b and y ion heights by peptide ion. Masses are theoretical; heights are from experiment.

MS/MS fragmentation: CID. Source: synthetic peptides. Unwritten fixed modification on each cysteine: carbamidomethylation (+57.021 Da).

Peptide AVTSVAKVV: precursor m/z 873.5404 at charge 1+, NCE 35
272.160	1	b3
345.250	2	y3
359.193	2	b4
416.287	4	y4
458.261	6	b5
515.355	1	y5
529.298	11	b6
602.387	1	y6
657.393	11	b7
703.435	4	y7
756.461	100	b8

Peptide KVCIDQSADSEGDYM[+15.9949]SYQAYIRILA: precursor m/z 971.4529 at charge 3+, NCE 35
293.208	1	y5(2+)
316.223	1	y3
388.201	1	b3
410.258	1	y7(2+)
416.205	1	b7(2+)
472.324	29	y4
474.287	2	y8(2+)
501.285	4	b4
509.237	1	b9(2+)
585.408	14	y5
599.335	1	y10(2+)
616.312	5	b5
617.274	6	b11(2+)
672.853	2	y11(2+)
703.299	7	b13(2+)
744.371	5	b6
748.472	20	y6
754.384	4	y12(2+)
784.830	13	b14(2+)
811.898	3	y13(2+)
819.509	15	y7
831.403	4	b7
840.409	8	y14(2+)
858.348	27	b15(2+)
901.864	8	b16(2+)
902.440	13	b8
947.567	15	y8
948.446	14	y16(2+)
983.396	6	b17(2+)
1005.959	2	y17(2+)
1017.467	7	b9
1041.478	3	y18(2+)
1047.425	31	b18(2+)
1082.943	49	b19(2+)
1084.994	4	y19(2+)
1104.499	4	b10
1110.631	7	y9
1164.475	47	b20(2+)
1197.663	8	y10
1206.537	4	y21(2+)
1221.017	69	b21(2+)
1233.542	8	b11
1290.563	5	b12
1299.068	72	b22(2+)
1344.698	3	y11
1355.610	100	b23(2+)
1392.628	1	y24(2+)
1405.590	4	b13
1507.761	1	y12
1568.653	2	b14
1622.788	1	y13
1679.810	1	y14
1715.689	1	b15
1802.721	1	b16
1808.852	1	y15
1965.784	1	b17

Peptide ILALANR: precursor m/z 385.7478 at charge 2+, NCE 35
175.119	1	y1
227.175	42	b2
272.664	1	y5(2+)
289.162	3	y2
298.213	12	b3
329.206	1	y6(2+)
360.199	14	y3
411.297	6	b4
473.283	13	y4
482.334	2	b5
544.320	100	y5
596.377	1	b6
657.404	5	y6

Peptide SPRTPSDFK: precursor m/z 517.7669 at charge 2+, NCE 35
147.113	1	y1
185.092	1	b2
248.624	1	y4(2+)
270.150	1	b5(2+)
294.181	47	y2
297.150	1	y5(2+)
341.193	1	b3
347.674	1	y6(2+)
371.180	1	b7(2+)
409.208	1	y3
425.725	2	y7(2+)
442.241	2	b4
444.714	2	b8(2+)
474.251	3	y8(2+)
496.240	5	y4
539.294	1	b5
593.293	2	y5
626.326	1	b6
694.341	2	y6
741.353	100	b7
850.442	1	y7
888.421	14	b8
947.495	1	y8

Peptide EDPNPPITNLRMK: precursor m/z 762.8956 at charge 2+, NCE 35
245.077	1	b2
278.153	1	y2
342.130	1	b3
434.254	1	y3
438.260	1	y7(2+)
456.173	1	b4
486.787	1	y8(2+)
535.313	31	y9(2+)
547.338	1	y4
553.225	1	b5
592.334	1	y10(2+)
640.861	100	y11(2+)
650.278	1	b6
661.381	2	y5
689.843	1	b12(2+)
698.374	5	y12(2+)
864.410	1	b8
875.513	1	y7
972.566	4	y8
978.453	1	b9
1069.619	13	y9
1091.537	1	b10
1183.662	1	y10
1247.638	1	b11
1280.714	1	y11
1378.678	1	b12

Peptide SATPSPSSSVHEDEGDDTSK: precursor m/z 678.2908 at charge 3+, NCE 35
225.613	1	y4(2+)
234.145	1	y2
260.124	40	b3
335.193	11	y3
357.177	1	b4
376.159	1	y7(2+)
433.672	1	y8(2+)
444.209	5	b5
450.219	9	y4
498.194	2	y9(2+)
519.746	1	b11(2+)
565.246	2	y5
566.723	14	y10(2+)
616.257	3	y11(2+)
622.268	7	y6
641.781	9	b13(2+)
659.773	5	y12(2+)
703.289	1	y13(2+)
734.813	1	b15(2+)
751.310	8	y7
792.326	2	b16(2+)
795.332	82	y15(2+)
802.358	1	b9
838.848	100	y16(2+)
866.337	8	y8
900.364	1	b18(2+)
995.380	5	y9
1038.485	1	b11
1167.528	1	b12